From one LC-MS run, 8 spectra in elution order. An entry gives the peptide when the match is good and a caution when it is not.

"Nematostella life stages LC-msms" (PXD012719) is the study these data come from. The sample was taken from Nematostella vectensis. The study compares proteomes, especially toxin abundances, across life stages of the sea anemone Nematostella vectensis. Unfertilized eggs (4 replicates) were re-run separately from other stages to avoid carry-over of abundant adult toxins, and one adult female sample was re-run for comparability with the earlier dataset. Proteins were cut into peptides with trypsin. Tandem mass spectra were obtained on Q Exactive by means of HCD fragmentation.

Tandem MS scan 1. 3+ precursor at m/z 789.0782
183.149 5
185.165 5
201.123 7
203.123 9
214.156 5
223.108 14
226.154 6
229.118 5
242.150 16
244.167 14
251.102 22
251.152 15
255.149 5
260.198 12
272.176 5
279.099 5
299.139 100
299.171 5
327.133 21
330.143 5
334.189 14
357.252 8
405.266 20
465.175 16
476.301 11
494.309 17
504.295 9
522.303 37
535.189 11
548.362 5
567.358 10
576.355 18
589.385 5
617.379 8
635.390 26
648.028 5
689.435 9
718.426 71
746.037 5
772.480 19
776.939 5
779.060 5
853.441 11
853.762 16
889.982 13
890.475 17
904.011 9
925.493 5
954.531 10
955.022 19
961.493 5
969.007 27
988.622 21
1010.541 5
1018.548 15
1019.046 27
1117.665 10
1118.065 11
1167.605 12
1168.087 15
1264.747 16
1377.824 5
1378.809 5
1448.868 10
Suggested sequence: YYETSEAAALFEPVKQYLLK at M+2 0.90
Backbone bonds with an ion: 9 of 19; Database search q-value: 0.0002; Precursor neutral mass: 2364.213 Da (M+2 peak)
Marked peaks:
183.149 5 n/a
185.165 5 n/a
201.123 7 n/a
203.123 9 n/a
214.156 5 n/a
223.108 14 n/a
226.154 6 n/a
229.118 5 n/a
242.150 16 n/a
244.167 14 n/a
251.102 22 n/a
251.152 15 n/a
255.149 5 n/a
260.198 12 y2
272.176 5 n/a
279.099 5 n/a
299.139 100 a2
299.171 5 n/a
327.133 21 b2
330.143 5 n/a
334.189 14 n/a
357.252 8 n/a
405.266 20 n/a
465.175 16 n/a
476.301 11 n/a
494.309 17 n/a
504.295 9 n/a
522.303 37 n/a
535.189 11 n/a
548.362 5 n/a
567.358 10 n/a
576.355 18 n/a
589.385 5 n/a
617.379 8 n/a
635.390 26 n/a
648.028 5 n/a
689.435 9 n/a
718.426 71 n/a
746.037 5 n/a
772.480 19 n/a
776.939 5 n/a
779.060 5 n/a
853.441 11 n/a
853.762 16 n/a
889.982 13 n/a
890.475 17 n/a
904.011 9 y16²⁺
925.493 5 n/a
954.531 10 y17²⁺
955.022 19 n/a
961.493 5 n/a
969.007 27 n/a
988.622 21 y8
1010.541 5 y18-NH3²⁺
1018.548 15 n/a
1019.046 27 y18²⁺
1117.665 10 y9
1118.065 11 n/a
1167.605 12 n/a
1168.087 15 n/a
1264.747 16 y10
1377.824 5 y11
1378.809 5 n/a
1448.868 10 y12

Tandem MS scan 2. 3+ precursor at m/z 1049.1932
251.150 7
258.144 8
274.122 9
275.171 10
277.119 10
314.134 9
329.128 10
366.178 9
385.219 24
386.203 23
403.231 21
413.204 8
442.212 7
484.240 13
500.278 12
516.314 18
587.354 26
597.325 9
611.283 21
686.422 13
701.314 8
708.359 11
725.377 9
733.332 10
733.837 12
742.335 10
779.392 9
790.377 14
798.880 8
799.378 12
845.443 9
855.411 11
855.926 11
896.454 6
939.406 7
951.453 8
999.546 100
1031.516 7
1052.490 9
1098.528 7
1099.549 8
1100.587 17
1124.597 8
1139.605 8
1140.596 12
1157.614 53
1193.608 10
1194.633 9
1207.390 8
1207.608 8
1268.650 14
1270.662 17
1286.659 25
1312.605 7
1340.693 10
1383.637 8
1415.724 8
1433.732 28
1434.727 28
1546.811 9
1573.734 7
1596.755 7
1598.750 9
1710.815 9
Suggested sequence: FKGYDPAC(cam)LC(cam)VATLLFEGTPSEVAIQQK at M+3 0.99
Backbone bonds with an ion: 15 of 27; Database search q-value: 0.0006; Precursor neutral mass: 3144.558 Da (M+3 peak)
Marked peaks:
251.150 7 n/a
258.144 8 y2-NH3
274.122 9 C(cam)L internal
275.171 10 y2
277.119 10 FE internal
314.134 9 PSE internal
329.128 10 PAC(cam) internal
366.178 9 n/a
385.219 24 y3-H2O
386.203 23 y3-NH3
403.231 21 y3
413.204 8 PSEV internal
442.212 7 PAC(cam)L internal
484.240 13 PSEVA internal
500.278 12 y9²⁺
516.314 18 y4
587.354 26 y5
597.325 9 PSEVAI internal
611.283 21 b5
686.422 13 y6
701.314 8 PAC(cam)LC(cam)V internal
708.359 11 y13-H2O²⁺
725.377 9 n/a
733.332 10 b13-H2O²⁺
733.837 12 b13-H2O²⁺ M+1
742.335 10 b13²⁺
779.392 9 n/a
790.377 14 b14-NH3²⁺
798.880 8 b14²⁺
799.378 12 b14²⁺ M+1
845.443 9 n/a
855.411 11 n/a
855.926 11 n/a
896.454 6 n/a
939.406 7 b8
951.453 8 n/a
999.546 100 y9
1031.516 7 n/a
1052.490 9 b9
1098.528 7 n/a
1099.549 8 n/a
1100.587 17 y10
1124.597 8 n/a
1139.605 8 y11-H2O
1140.596 12 y11-NH3
1157.614 53 y11
1193.608 10 n/a
1194.633 9 n/a
1207.390 8 n/a
1207.608 8 n/a
1268.650 14 y12-H2O
1270.662 17 n/a
1286.659 25 y12
1312.605 7 n/a
1340.693 10 n/a
1383.637 8 n/a
1415.724 8 y13-H2O
1433.732 28 y13
1434.727 28 y13 M+1
1546.811 9 y14
1573.734 7 n/a
1596.755 7 b14
1598.750 9 n/a
1710.815 9 n/a

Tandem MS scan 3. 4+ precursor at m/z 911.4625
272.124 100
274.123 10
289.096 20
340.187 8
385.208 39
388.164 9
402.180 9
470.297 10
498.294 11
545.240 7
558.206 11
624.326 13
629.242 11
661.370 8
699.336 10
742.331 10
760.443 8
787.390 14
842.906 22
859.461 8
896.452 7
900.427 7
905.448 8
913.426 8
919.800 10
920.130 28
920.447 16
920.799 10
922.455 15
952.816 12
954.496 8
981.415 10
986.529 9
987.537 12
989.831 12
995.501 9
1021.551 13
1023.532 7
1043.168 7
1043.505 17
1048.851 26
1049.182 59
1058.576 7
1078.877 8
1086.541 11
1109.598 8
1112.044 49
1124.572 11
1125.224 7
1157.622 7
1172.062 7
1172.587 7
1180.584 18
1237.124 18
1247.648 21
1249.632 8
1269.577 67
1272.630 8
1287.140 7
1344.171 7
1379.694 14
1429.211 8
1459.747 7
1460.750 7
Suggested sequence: DGVLLC(cam)QVANVLHPGAVVDVGMKPQMSQFMC(cam)LK at M+1 0.55; or DGVLLC(cam)QVAN(deam)VLHPGAVVDVGMKPQMSQFMC(cam)LK 0.30
A deamidated peptide is hard to tell from a heavier isotope of the unmodified one.
Precursor neutral mass: 3641.821 Da (M+1 peak)
Marked peaks for the first candidate:
272.124 100 b3
274.123 10 LC(cam) internal
289.096 20 C(cam)Q internal
340.187 8 n/a
385.208 39 b4
388.164 9 C(cam)QV internal
402.180 9 LC(cam)Q internal
470.297 10 a5
498.294 11 b5
545.240 7 n/a
558.206 11 n/a
624.326 13 n/a
629.242 11 n/a
661.370 8 n/a
699.336 10 y11²⁺
742.331 10 n/a
760.443 8 n/a
787.390 14 y21³⁺
842.906 22 y14²⁺
859.461 8 n/a
896.452 7 n/a
900.427 7 y15²⁺
905.448 8 n/a
913.426 8 y7
919.800 10 y25³⁺
920.130 28 y25³⁺ M+1
920.447 16 n/a
920.799 10 n/a
922.455 15 n/a
952.816 12 y26³⁺
954.496 8 n/a
981.415 10 n/a
986.529 9 n/a
987.537 12 n/a
989.831 12 n/a
995.501 9 y27³⁺
1021.551 13 n/a
1023.532 7 n/a
1043.168 7 n/a
1043.505 17 n/a
1048.851 26 y28³⁺
1049.182 59 y28³⁺ M+1
1058.576 7 n/a
1078.877 8 n/a
1086.541 11 y29³⁺
1109.598 8 n/a
1112.044 49 y20²⁺
1124.572 11 n/a
1125.224 7 n/a
1157.622 7 n/a
1172.062 7 y21-NH3²⁺
1172.587 7 n/a
1180.584 18 y21²⁺
1237.124 18 y22²⁺
1247.648 21 n/a
1249.632 8 n/a
1269.577 67 y10
1272.630 8 n/a
1287.140 7 n/a
1344.171 7 n/a
1379.694 14 n/a
1429.211 8 n/a
1459.747 7 n/a
1460.750 7 n/a

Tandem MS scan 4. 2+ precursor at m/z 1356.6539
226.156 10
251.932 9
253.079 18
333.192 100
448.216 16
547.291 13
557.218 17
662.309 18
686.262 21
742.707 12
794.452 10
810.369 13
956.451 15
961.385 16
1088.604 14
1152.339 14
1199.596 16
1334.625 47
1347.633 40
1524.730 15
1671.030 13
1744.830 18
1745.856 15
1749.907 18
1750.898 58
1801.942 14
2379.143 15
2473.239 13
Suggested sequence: TPDNEEQFPKPLC(cam)VVFFDVDWK at M+2 0.90
Backbone bonds with an ion: 9 of 21; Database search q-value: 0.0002; Precursor neutral mass: 2711.293 Da (M+2 peak)
Marked peaks:
226.156 10 PK internal
251.932 9 n/a
253.079 18 n/a
333.192 100 y2
448.216 16 y3
547.291 13 y4
557.218 17 b5
662.309 18 y5
686.262 21 b6
742.707 12 n/a
794.452 10 n/a
810.369 13 n/a
956.451 15 y7
961.385 16 b8
1088.604 14 n/a
1152.339 14 n/a
1199.596 16 n/a
1334.625 47 n/a
1347.633 40 n/a
1524.730 15 y12
1671.030 13 n/a
1744.830 18 n/a
1745.856 15 n/a
1749.907 18 y14
1750.898 58 y14 M+1
1801.942 14 n/a
2379.143 15 y19-H2O
2473.239 13 n/a

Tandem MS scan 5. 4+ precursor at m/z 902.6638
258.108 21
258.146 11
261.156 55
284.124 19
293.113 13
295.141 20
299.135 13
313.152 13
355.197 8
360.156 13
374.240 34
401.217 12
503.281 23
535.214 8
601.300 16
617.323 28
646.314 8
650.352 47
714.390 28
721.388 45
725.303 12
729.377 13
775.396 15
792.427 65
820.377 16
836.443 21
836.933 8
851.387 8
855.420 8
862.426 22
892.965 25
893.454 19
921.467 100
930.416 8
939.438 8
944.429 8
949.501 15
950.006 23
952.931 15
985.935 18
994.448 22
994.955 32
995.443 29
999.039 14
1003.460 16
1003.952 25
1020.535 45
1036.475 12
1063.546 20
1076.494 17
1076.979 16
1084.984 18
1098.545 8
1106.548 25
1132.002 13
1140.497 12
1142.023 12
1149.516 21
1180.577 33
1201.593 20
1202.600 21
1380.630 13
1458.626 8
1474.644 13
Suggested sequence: QEFFLKDDAQHDPFWTYEQC(cam)VEAAFEIGGK at M+2 0.99
Backbone bonds with an ion: 16 of 29; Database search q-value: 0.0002; Precursor neutral mass: 3606.626 Da (M+2 peak)
Marked peaks:
258.108 21 b2
258.146 11 n/a
261.156 55 y3
284.124 19 n/a
293.113 13 YE internal
295.141 20 n/a
299.135 13 n/a
313.152 13 n/a
355.197 8 n/a
360.156 13 DPF internal
374.240 34 y4
401.217 12 n/a
503.281 23 y5
535.214 8 b4-NH3
601.300 16 n/a
617.323 28 n/a
646.314 8 n/a
650.352 47 y6
714.390 28 n/a
721.388 45 y7
725.303 12 n/a
729.377 13 n/a
775.396 15 y8-NH3
792.427 65 y8
820.377 16 n/a
836.443 21 n/a
836.933 8 n/a
851.387 8 y15²⁺
855.420 8 n/a
862.426 22 n/a
892.965 25 n/a
893.454 19 n/a
921.467 100 y9
930.416 8 n/a
939.438 8 n/a
944.429 8 y16²⁺
949.501 15 n/a
950.006 23 n/a
952.931 15 b15²⁺
985.935 18 n/a
994.448 22 b16-H2O²⁺
994.955 32 b16-NH3²⁺
995.443 29 n/a
999.039 14 n/a
1003.460 16 b16²⁺
1003.952 25 n/a
1020.535 45 y10
1036.475 12 n/a
1063.546 20 n/a
1076.494 17 b9-H2O
1076.979 16 n/a
1084.984 18 b17²⁺
1098.545 8 n/a
1106.548 25 n/a
1132.002 13 n/a
1140.497 12 b18-H2O²⁺
1142.023 12 n/a
1149.516 21 b18²⁺
1180.577 33 y11
1201.593 20 n/a
1202.600 21 n/a
1380.630 13 n/a
1458.626 8 n/a
1474.644 13 b12

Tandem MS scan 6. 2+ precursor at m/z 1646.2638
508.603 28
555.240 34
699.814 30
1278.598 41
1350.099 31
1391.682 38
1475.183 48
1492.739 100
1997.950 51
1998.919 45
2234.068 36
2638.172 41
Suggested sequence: DINPDVEFEAYNYDITLMENFNHFLAR at M+1 0.55; or DINPDVEFEAYN(deam)YDITLMENFNHFLAR 0.05; or none of these 0.40
A deamidated peptide is hard to tell from a heavier isotope of the unmodified one.
Precursor neutral mass: 3290.513 Da (M+1 peak)
Marked peaks for the first candidate:
508.603 28 n/a
555.240 34 b5
699.814 30 n/a
1278.598 41 y10
1350.099 31 n/a
1391.682 38 y11
1475.183 48 n/a
1492.739 100 y12
1997.950 51 y16
1998.919 45 n/a
2234.068 36 n/a
2638.172 41 n/a

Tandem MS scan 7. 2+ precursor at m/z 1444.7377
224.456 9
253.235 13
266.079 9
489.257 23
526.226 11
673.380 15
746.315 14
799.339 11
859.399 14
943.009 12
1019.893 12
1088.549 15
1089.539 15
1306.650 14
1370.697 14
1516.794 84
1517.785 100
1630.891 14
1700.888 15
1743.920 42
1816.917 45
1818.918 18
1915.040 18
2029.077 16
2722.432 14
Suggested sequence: EIDWMALNGINLPLAFTGQEAIWQR at M+2 0.80; or EIDWMALN(deam)GINLPLAFTGQEAIWQR at M+1 0.10
A deamidated peptide is hard to tell from a heavier isotope of the unmodified one.
Precursor neutral mass: 2887.461 Da (M+2 peak)
Marked peaks for the first candidate:
224.456 9 n/a
253.235 13 n/a
266.079 9 n/a
489.257 23 y3
526.226 11 b4-H2O
673.380 15 y5
746.315 14 b6
799.339 11 n/a
859.399 14 b7
943.009 12 n/a
1019.893 12 n/a
1088.549 15 y9
1089.539 15 n/a
1306.650 14 y11
1370.697 14 n/a
1516.794 84 y13
1517.785 100 y13 M+1
1630.891 14 n/a
1700.888 15 n/a
1743.920 42 y15
1816.917 45 n/a
1818.918 18 n/a
1915.040 18 n/a
2029.077 16 n/a
2722.432 14 n/a

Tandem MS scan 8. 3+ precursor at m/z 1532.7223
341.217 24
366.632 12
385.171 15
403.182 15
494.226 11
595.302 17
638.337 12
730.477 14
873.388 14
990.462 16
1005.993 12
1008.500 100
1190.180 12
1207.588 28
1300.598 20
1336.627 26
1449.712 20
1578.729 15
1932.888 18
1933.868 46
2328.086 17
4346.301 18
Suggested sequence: QLVPTMC(cam)GMPLNMHLISSMVSDVTM(ox)DLQIEAQPSWWSFAK at M+1 0.15; or QLVPTMC(cam)GMPLNMHLISSM(ox)VSDVTMDLQIEAQPSWWSFAK at M+1 0.10; or QLVPTMC(cam)GM(ox)PLNMHLISSMVSDVTMDLQIEAQPSWWSFAK at M+1 0.10; or QLVPTM(ox)C(cam)GMPLNMHLISSMVSDVTMDLQIEAQPSWWSFAK at M+1 0.10; or none of these 0.55
The peaks do not settle the modification site.
Precursor neutral mass: 4595.145 Da (M+1 peak)
Marked peaks for the first candidate:
341.217 24 b3
366.632 12 n/a
385.171 15 n/a
403.182 15 SDVT internal
494.226 11 n/a
595.302 17 y10-H2O²⁺
638.337 12 y5
730.477 14 n/a
873.388 14 n/a
990.462 16 n/a
1005.993 12 b18²⁺
1008.500 100 y8
1190.180 12 n/a
1207.588 28 y10
1300.598 20 n/a
1336.627 26 y11
1449.712 20 y12
1578.729 15 n/a
1932.888 18 n/a
1933.868 46 n/a
2328.086 17 b21
4346.301 18 n/a